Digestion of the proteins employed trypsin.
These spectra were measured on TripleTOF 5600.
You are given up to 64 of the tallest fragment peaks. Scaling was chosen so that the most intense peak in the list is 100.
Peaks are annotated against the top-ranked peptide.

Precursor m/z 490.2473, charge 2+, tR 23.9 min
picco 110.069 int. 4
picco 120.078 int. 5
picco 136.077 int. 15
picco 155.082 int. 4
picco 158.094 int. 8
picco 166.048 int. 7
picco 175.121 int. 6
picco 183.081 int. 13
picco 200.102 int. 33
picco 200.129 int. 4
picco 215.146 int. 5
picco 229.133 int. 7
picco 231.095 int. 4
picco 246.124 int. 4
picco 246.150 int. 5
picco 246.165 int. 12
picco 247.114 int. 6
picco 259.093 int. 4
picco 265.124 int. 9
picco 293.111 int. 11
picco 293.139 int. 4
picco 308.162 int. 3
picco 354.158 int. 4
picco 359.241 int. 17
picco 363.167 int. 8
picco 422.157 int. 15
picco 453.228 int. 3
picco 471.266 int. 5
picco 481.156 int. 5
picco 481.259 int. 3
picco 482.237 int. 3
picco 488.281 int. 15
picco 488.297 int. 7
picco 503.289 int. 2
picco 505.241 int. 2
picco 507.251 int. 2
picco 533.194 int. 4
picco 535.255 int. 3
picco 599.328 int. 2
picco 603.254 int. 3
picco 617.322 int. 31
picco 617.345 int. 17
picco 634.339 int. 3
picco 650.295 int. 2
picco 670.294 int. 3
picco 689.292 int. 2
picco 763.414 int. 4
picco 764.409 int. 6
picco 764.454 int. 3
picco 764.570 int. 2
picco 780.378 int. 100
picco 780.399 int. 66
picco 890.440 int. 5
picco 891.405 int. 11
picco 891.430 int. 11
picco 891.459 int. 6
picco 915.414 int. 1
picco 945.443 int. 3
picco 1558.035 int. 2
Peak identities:
175.121,y(1)
359.241,y(3)
488.281,y(4)
617.322,y(5)
780.399,y(6)
200.102,b(2)
363.167,b(3)
158.094,y(1)-17
229.133,y(2)-17
890.440,y(7)-18
891.430,y(7)-17
422.157,YEE internal
136.077,imm Y
Peptide candidates: {"AQYEEIAR": "99%"}
Modifications: none
Elemental formula: C42H66N12O15
Monoisotopic mass: 978.4771 Da
Share of listed intensity explained: 43%
Bonds covered: 5 of 7
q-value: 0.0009
Order not fixed by the main ion series: A1-Q2, I6-A7